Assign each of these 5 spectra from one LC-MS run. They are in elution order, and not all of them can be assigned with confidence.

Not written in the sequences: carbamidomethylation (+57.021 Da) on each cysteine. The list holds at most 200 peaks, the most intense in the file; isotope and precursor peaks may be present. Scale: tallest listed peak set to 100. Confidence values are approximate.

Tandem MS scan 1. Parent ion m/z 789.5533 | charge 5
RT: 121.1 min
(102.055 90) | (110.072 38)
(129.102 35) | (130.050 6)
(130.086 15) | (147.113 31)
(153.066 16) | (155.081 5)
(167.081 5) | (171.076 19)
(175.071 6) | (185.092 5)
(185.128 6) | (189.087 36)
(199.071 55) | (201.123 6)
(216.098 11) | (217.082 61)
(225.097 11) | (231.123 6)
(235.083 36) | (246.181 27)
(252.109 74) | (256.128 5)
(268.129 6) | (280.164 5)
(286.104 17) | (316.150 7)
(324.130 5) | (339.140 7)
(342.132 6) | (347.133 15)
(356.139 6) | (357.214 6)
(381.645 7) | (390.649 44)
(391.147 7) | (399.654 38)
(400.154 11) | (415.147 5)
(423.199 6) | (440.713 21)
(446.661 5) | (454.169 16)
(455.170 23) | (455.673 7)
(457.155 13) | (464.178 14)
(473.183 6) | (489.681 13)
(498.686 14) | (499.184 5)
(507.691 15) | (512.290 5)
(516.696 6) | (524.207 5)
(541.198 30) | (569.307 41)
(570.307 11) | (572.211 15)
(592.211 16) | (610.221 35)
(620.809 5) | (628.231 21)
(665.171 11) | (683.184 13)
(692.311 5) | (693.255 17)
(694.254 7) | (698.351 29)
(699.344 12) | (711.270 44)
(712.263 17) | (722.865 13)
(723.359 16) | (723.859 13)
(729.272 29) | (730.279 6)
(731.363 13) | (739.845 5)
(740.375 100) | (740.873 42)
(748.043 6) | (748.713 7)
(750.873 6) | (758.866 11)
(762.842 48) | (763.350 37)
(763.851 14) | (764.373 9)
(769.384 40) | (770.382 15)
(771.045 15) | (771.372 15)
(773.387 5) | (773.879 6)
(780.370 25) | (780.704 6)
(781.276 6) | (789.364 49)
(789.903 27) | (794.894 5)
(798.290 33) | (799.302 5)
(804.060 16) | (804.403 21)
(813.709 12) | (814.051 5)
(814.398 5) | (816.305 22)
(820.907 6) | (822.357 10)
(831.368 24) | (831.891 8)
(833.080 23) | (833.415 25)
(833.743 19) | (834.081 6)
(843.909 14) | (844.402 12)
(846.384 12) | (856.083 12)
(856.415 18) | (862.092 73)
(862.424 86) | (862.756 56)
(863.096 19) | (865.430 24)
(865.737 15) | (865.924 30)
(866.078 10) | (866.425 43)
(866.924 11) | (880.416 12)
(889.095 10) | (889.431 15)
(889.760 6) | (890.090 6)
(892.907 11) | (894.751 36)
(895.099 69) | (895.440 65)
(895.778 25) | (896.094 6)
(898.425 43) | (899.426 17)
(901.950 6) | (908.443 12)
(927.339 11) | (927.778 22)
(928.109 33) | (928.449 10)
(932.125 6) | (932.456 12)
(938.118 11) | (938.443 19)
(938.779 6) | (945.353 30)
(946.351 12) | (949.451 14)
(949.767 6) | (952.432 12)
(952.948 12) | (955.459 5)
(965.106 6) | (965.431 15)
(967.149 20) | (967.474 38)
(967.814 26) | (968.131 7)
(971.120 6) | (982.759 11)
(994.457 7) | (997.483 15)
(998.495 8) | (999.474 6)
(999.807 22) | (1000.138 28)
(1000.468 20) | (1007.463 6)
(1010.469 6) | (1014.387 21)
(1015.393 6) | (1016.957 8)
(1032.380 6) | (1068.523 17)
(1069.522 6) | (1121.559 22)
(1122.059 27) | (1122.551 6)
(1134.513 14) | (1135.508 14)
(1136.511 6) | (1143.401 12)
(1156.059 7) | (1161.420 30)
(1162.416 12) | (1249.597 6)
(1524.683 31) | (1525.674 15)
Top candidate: NHSDSSTSESEVSSVS(+79.97)PLKNKHPDEDAVEAEGHEVK isolated at M+2 (0.60); else NHSDSSTSES(+79.97)EVSSVSPLKNKHPDEDAVEAEGHEVK isolated at M+2 (0.15); else NHSDSSTSESEVSS(+79.97)VSPLKNKHPDEDAVEAEGHEVK isolated at M+2 (0.10); else NHSDSSTSESEVS(+79.97)SVSPLKNKHPDEDAVEAEGHEVK isolated at M+2 (0.10)
Annotated peaks for the first candidate:
- imm E, 102.055
- b2, 252.109
- int. SE, 217.082
- int. SE-H2O, 199.071
- y14^2, 762.842
- b7-H2O, 711.270
- y8, 898.425
- y5, 569.307
- y7, 769.384
- b8-H2O^2, 399.654
- imm H, 110.072
- y14^2+i, 763.350
- int. ST, 189.087
- y24^3, 894.751
- b2-NH3, 235.083
- y1-H2O, 129.102
- b6-H2O, 610.221
- y25^3+i, 928.109
- b8-H2O, 798.290
- y1, 147.113
- y14, 1524.683
- b5, 541.198
- b11, 1161.420
- b9, 945.353
- y6, 698.351
- b7, 729.272
- y27^3+i, 1000.138
- y2, 246.181
- y20^2+i, 1122.059
- y15^2, 831.368
- y27^3, 999.807
- y25^3, 927.778
- y20^2, 1121.559
- b8, 816.305
- b10-H2O, 1014.387
- b6, 628.231
- y8-H2O^2, 440.713
- y27^3+2i, 1000.468
- int. ST-H2O, 171.076
- y10, 1068.523
- y8+i, 899.426
- b7-NH3, 712.263
- b4, 454.169
- y1-NH3, 130.086
- y14+i, 1525.674
- y9, 997.483
- y23^3, 865.737
- y7+i, 770.382
- b11-H2O^2, 572.211
- b10-H2O^2, 507.691
- b9-H2O^2, 464.178
- y31^3, 1134.513
- y14^2+2i, 763.851
- int. PDED, 457.155
- y17^2, 952.432
- b11+i, 1162.416
- b11-H2O, 1143.401
- b9+i, 946.351
- y8-H2O, 880.416
- int. HS, 225.097
- b8-H2O^2+i, 400.154
- b9-H2O, 927.339
- y5+i, 570.307
- y23^3+i, 866.078
- y25^3+2i, 928.449
- y15-H2O^2, 822.357
- y9+i, 998.495
- int. SEV, 316.150
- y21-H3PO4^2, 1156.059
- int. DSST, 391.147
- b3, 339.140
- b10^2, 516.696
- b7-H2O^2, 356.139
- y20^3, 748.043
- b10-H2O+i, 1015.393
- y10+i, 1069.522
- y3-H2O, 357.214
- b9^2, 473.183
- int. SS, 175.071
- b10, 1032.380
- int. GHEV, 423.199
- int. PDE, 342.132
- b7+i, 730.279
- int. EGH, 324.130
- y4, 512.290

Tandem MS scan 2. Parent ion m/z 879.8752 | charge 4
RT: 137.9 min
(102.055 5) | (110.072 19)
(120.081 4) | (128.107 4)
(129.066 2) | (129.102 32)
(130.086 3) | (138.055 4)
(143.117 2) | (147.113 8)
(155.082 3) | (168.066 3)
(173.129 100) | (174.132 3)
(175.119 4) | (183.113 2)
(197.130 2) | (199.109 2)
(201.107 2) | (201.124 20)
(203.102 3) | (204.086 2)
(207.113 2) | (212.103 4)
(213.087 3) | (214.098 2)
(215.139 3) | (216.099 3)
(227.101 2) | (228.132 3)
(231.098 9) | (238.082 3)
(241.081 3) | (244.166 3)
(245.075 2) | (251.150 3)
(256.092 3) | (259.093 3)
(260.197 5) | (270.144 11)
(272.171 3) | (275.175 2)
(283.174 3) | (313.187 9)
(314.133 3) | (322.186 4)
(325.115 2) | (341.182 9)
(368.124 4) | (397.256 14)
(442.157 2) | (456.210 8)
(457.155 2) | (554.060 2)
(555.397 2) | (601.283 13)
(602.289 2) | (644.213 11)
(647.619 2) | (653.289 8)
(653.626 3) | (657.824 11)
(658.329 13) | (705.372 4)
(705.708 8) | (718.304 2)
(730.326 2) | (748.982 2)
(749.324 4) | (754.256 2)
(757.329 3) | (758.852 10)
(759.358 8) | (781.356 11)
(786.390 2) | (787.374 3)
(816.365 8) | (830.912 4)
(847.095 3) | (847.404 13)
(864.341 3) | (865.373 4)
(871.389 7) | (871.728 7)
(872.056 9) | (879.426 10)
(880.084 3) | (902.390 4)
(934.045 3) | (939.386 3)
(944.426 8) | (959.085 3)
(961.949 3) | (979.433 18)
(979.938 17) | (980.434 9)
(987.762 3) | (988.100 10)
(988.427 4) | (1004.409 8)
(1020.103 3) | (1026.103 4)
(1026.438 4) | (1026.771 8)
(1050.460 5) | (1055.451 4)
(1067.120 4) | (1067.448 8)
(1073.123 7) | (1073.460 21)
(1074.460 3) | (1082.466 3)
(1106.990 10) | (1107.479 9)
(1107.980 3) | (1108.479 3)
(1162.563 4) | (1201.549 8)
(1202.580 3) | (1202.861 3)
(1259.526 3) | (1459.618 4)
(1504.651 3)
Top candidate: SIS(+79.97)ADSFDQRDPGTPNDDSDIKECNSADHIK isolated at M+2 (0.90); else SISADS(+79.97)FDQRDPGTPNDDSDIKECNSADHIK isolated at M+2 (0.05)
Molecular formula: C139H217N42O61PS | Matched intensity: 66% | Bond coverage: 16 of 30
Annotated peaks for the first candidate:
- a2, 173.129
- y1-H2O, 129.102
- y9, 1073.460
- b2, 201.124
- imm H, 110.072
- y17^2, 979.433
- y17^2+i, 979.938
- y3, 397.256
- y10^2, 601.283
- y11^2+i, 658.329
- int. PNDDSD, 644.213
- b3-H3PO4, 270.144
- y11^2, 657.824
- y20^2, 1106.990
- y13^2, 758.852
- y26^3+i, 988.100
- y23^3+2i, 872.056
- b4-H3PO4, 341.182
- y17^2+2i, 980.434
- y1, 147.113
- b5-H3PO4, 456.210
- y8, 944.426
- y27^3+2i, 1026.771
- y17^3, 653.289
- y14^2, 816.365
- y13^2+i, 759.358
- y10, 1201.549
- y23^3, 871.389
- y23^3+i, 871.728
- imm E, 102.055
- y2, 260.197
- y27^3+i, 1026.438
- y9-H2O, 1055.451
- b3, 368.124
- y15-NH3^2, 865.373
- y26^3+2i, 988.427
- int. PN, 212.103
- y27^3, 1026.103
- imm F, 120.081
- b14-H3PO4, 1459.618
- y9+i, 1074.460
- a2+i, 174.132
- y17^3+i, 653.626
- y26^3, 987.762
- int. DP, 213.087
- int. PG, 155.082
- int. HI, 251.150
- y1-NH3, 130.086
- int. PNDD, 442.157
- b14-H3PO4^2, 730.326
- b2-H2O, 183.113
- int. TP, 199.109

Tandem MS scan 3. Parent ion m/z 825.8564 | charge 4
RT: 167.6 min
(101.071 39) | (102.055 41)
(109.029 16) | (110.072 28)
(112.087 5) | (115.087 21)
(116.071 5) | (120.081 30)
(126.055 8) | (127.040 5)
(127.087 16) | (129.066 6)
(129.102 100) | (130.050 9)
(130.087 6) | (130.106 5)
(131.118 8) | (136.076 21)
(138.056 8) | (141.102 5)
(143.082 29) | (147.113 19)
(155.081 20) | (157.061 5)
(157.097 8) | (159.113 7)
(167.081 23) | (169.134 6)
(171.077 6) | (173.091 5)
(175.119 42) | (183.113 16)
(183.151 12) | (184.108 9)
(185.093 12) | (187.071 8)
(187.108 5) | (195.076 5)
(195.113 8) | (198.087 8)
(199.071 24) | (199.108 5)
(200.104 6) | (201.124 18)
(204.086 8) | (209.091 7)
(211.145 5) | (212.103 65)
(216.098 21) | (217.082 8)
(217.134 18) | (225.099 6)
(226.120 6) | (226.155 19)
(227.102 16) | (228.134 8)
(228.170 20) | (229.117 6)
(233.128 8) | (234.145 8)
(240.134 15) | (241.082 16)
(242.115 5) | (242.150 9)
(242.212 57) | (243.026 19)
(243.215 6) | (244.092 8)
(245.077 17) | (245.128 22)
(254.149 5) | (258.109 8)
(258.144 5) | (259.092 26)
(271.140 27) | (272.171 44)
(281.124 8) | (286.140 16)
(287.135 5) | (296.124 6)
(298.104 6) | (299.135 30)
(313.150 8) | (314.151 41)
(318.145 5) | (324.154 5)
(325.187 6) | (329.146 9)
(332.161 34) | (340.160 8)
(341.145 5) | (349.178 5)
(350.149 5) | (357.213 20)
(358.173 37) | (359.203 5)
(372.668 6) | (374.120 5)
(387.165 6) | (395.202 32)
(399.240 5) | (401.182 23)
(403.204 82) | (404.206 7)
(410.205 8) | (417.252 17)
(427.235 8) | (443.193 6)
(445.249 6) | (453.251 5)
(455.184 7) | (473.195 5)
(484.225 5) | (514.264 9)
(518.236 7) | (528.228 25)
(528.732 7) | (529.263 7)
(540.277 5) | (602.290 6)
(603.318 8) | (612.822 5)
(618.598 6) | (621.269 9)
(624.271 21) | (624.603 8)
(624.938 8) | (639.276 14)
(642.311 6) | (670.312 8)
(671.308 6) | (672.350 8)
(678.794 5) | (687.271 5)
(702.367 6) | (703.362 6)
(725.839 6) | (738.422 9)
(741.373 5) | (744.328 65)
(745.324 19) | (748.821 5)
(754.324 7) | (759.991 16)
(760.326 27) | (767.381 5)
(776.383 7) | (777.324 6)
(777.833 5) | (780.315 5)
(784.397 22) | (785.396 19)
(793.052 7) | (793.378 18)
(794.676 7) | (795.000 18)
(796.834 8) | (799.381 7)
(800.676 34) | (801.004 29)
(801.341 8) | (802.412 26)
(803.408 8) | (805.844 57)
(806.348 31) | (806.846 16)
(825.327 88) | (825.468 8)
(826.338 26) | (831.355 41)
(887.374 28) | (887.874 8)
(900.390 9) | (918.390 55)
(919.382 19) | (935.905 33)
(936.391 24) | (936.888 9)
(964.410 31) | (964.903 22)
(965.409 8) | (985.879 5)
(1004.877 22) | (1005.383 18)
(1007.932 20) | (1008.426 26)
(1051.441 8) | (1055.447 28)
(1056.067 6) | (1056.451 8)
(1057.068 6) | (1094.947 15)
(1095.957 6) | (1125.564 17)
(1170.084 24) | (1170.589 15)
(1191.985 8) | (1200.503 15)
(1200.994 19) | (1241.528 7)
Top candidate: AAQSPFSIPNSSSGPYGS(+79.97)QDSVHSSPEDGGGGR isolated at M+1 (0.90); else AAQSPFSIPNSSSGPYGSQDS(+79.97)VHSSPEDGGGGR isolated at M+1 (0.10)
Molecular formula: C133H200N41O56P | Matched intensity: 40% | Bond coverage: 13 of 32
Annotated peaks for the first candidate:
- y5, 403.204
- y8, 744.328
- y17-H3PO4^2, 805.844
- y10, 918.390
- y1, 175.119
- int. SPF-H2O, 314.151
- imm E, 102.055
- y9, 831.355
- imm Q, 101.071
- b4, 358.173
- int. SPF, 332.161
- y19-H3PO4^2, 935.905
- y20-H3PO4^2, 964.410
- y17-H3PO4^2+i, 806.348
- imm F, 120.081
- int. PNS, 299.135
- b2, 143.082
- y18-H3PO4^2, 887.374
- imm H, 110.072
- y11, 1055.447
- b3, 271.140
- y21-H3PO4^2+i, 1008.426
- b8, 802.412
- y11^2, 528.228
- y20-H3PO4^2+i, 964.903
- b8-H2O, 784.397
- y20-NH3^2, 1004.877
- imm Y, 136.076
- a2, 115.087
- y21-H3PO4^2, 1007.932
- b8-H2O+i, 785.396
- y20-NH3^2+i, 1005.383
- y17-H3PO4^2+2i, 806.846
- y25-H3PO4^2, 1200.503
- int. SSGP, 329.146
- y18-H3PO4^2+i, 887.874
- int. PNS-H2O, 281.124
- int. QSP, 313.150
- y22-H3PO4^2, 1051.441
- b8+i, 803.408
- y20-H3PO4^2+2i, 965.409
- b4-H2O, 340.160
- y11+i, 1056.451
- y6, 518.236
- y11^2+i, 528.732
- y5+i, 404.206
- int. IPN, 325.187
- y8^2, 372.668
- b6, 602.290
- int. GPY, 318.145
- b4-NH3, 341.145
- y14^2, 678.794
- imm R-NH3, 112.087
- int. SGP, 242.115
- int. AQS, 287.135

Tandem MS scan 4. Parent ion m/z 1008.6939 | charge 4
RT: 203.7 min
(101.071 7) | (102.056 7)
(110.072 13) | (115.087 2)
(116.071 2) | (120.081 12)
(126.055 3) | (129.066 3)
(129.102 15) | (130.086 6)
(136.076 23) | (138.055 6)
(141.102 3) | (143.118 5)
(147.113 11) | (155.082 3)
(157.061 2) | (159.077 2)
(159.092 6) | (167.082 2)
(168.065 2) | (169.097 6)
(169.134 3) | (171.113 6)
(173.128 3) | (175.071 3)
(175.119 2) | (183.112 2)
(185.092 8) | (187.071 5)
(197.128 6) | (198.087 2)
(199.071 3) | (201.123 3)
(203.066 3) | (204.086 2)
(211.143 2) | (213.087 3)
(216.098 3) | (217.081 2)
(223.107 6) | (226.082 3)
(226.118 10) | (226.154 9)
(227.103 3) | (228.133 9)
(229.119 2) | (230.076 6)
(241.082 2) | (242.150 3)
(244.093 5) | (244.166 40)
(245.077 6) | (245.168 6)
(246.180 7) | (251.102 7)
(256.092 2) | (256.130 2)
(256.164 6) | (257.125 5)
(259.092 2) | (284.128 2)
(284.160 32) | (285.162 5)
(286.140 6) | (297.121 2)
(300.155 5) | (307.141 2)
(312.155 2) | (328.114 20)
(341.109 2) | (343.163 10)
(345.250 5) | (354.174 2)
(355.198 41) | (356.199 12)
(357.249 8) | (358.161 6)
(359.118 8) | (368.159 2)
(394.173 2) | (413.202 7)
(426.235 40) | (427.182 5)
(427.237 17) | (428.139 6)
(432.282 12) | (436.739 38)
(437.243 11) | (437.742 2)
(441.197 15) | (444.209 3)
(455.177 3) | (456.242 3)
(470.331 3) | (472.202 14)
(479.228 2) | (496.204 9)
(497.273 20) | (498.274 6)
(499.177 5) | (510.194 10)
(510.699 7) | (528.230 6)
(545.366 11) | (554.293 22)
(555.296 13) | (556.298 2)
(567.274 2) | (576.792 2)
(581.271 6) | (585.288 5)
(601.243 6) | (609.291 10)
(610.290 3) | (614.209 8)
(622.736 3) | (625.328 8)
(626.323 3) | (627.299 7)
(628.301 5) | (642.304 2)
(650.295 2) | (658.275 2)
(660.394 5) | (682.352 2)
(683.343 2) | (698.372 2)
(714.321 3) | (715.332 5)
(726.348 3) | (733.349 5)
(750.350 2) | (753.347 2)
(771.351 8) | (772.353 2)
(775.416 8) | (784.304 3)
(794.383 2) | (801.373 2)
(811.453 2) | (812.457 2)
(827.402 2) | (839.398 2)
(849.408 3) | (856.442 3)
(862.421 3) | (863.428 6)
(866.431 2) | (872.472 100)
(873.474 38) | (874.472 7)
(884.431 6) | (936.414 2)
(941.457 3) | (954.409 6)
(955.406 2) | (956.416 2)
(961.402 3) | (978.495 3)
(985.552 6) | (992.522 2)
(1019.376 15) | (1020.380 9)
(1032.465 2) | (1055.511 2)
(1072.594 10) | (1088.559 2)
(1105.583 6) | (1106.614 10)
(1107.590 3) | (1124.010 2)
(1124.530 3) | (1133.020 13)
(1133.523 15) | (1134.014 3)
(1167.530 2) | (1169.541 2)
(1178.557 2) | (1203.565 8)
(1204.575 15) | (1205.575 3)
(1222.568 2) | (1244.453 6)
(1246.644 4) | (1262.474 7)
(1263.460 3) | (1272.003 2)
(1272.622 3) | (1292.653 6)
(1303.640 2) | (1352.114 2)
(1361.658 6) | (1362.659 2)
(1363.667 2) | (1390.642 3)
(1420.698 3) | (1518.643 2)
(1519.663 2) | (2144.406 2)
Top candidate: INDELEGLGLDAGS(+79.97)EGDPPRDDCYDSSSLPDDISVVK isolated at M+2 (0.98)
Molecular formula: C164H258N43O71PS | Matched intensity: 41% | Bond coverage: 22 of 36
Annotated peaks:
- y8, 872.472
- y8^2, 436.739
- y8+i, 873.474
- imm Y, 136.076
- int. PDD, 328.114
- y20^2+i, 1133.523
- y1-H2O, 129.102
- int. LPDD, 441.197
- b4, 472.202
- y20^2, 1133.020
- y4, 432.282
- y1, 147.113
- y5, 545.366
- y8^2+i, 437.243
- b3, 343.163
- y10, 1072.594
- b2, 228.133
- y7, 775.416
- int. NDE, 359.118
- b7, 771.351
- int. PDDISV, 627.299
- y8+2i, 874.472
- int. SLPD, 413.202
- y2, 246.180
- imm E, 102.056
- y9, 985.552
- b8, 884.431
- y1-NH3, 130.086
- int. PPRDD, 581.271
- y26^3, 954.409
- y13, 1361.658
- int. GLD, 286.140
- int. DEL, 358.161
- int. PDDIS, 528.230
- int. DAG, 244.093
- y3, 345.250
- y6, 660.394
- b5, 585.288
- int. LEG, 300.155
- int. PDDISV+i, 628.301
- y12, 1246.644
- a4, 444.209
- b9, 941.457
- b4-NH3, 455.177
- y3^2, 173.128
- a8, 856.442
- b6, 714.321
- b8-H2O, 866.431
- y13+2i, 1363.667
- b5-H2O, 567.274
- y13+i, 1362.659
- y8^2+2i, 437.742
- b7+i, 772.353
- b7-H2O, 753.347
- y20-H2O^2, 1124.010
- int. NDE-H2O, 341.109

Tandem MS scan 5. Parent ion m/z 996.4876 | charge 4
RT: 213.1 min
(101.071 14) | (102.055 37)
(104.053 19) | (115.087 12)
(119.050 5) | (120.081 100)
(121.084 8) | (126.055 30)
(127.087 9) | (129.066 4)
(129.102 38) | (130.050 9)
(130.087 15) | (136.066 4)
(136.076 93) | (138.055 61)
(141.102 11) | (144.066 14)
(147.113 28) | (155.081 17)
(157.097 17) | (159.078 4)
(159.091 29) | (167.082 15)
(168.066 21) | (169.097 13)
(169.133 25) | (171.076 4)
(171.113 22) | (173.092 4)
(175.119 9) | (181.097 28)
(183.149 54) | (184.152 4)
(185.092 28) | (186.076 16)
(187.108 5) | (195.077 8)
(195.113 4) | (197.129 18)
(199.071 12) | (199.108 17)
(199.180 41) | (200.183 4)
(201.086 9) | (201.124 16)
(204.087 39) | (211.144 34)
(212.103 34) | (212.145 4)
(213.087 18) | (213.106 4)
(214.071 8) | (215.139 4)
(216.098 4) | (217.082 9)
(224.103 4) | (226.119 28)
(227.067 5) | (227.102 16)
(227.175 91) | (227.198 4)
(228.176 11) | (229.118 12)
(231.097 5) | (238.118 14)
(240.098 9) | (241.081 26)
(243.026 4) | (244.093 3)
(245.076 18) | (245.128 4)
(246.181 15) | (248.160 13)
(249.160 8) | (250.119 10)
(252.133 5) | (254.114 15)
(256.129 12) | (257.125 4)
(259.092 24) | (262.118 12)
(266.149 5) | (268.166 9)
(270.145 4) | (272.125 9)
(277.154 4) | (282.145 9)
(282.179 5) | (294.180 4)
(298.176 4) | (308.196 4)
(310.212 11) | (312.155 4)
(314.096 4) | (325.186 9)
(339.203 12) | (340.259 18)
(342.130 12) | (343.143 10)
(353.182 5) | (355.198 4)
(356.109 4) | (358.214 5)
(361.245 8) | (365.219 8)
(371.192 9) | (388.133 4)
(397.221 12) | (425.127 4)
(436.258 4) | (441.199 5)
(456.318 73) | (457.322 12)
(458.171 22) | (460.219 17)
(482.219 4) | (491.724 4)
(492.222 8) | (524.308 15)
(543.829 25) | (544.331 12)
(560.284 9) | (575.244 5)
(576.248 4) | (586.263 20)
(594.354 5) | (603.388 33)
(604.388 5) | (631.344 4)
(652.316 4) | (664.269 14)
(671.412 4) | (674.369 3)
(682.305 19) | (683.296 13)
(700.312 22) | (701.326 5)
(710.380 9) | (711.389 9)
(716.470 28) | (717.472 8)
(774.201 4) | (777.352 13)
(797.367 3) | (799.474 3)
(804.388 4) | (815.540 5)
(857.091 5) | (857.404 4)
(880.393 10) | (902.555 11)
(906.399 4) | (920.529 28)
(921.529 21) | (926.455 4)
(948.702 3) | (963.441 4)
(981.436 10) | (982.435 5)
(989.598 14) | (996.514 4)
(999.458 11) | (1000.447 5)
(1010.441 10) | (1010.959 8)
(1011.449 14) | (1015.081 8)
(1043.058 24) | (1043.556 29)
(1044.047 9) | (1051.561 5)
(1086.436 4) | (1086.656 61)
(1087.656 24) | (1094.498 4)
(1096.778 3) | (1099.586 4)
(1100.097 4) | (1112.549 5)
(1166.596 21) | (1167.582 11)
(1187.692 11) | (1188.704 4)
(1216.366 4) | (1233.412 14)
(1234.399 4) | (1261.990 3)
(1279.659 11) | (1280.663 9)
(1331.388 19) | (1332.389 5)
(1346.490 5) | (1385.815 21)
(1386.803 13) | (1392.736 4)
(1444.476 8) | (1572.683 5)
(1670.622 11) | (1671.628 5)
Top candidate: ILLPS(+79.97)FQDSEDDDDILPNMDKNPTTPSSVIFPLVK isolated at M+2 (0.50); else ILLPSFQDS(+79.97)EDDDDILPNMDKNPTTPSSVIFPLVK isolated at M+2 (0.35)
Annotated peaks for the first candidate:
- imm F, 120.081
- b2, 227.175
- y4, 456.318
- y10, 1086.656
- a2, 199.180
- y1-H2O, 129.102
- imm E, 102.055
- y5, 603.388
- y19^2+i, 1043.556
- y1, 147.113
- y6, 716.470
- y10^2, 543.829
- y19^2, 1043.058
- y10+i, 1087.656
- int. PNMDKN, 700.312
- int. PNMD, 458.171
- y13, 1385.815
- int. PNMDK, 586.263
- imm M, 104.053
- b3, 340.259
- int. PSS-H2O, 254.114
- y2, 246.181
- y1-NH3, 130.087
- y9, 989.598
- imm Q, 101.071
- y10^2+i, 544.331
- y4+i, 457.322
- y11, 1187.692
- y8, 902.555
- b2+i, 228.176
- int. PLV, 310.212
- b14, 1670.622
- int. PNM, 343.143
- int. PSSV, 371.192
- int. PSS, 272.125
- int. LPN, 325.186
- imm F+i, 121.084
- y6+i, 717.472
- b14+i, 1671.628
- int. IFP, 358.214
- y5+i, 604.388
- y7, 815.540
- y11^2, 594.354
- b10-H3PO4, 1112.549
- b14-H3PO4, 1572.683
- y11+i, 1188.704
- a2+i, 200.183
- y20^2, 1099.586
- int. PSSVIF, 631.344
- y20^2+i, 1100.097

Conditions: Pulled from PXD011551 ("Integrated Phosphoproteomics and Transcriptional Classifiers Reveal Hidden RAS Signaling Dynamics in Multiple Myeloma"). The sample comes from Homo sapiens. Experimental condition: health: multiple myeloma; strain: AMO-1; extract: phosphopeptide enrichment (Fe3+-IMAC). The proteins were cleaved with trypsin. Which instrument and fragmentation? Q Exactive Plus and HCD.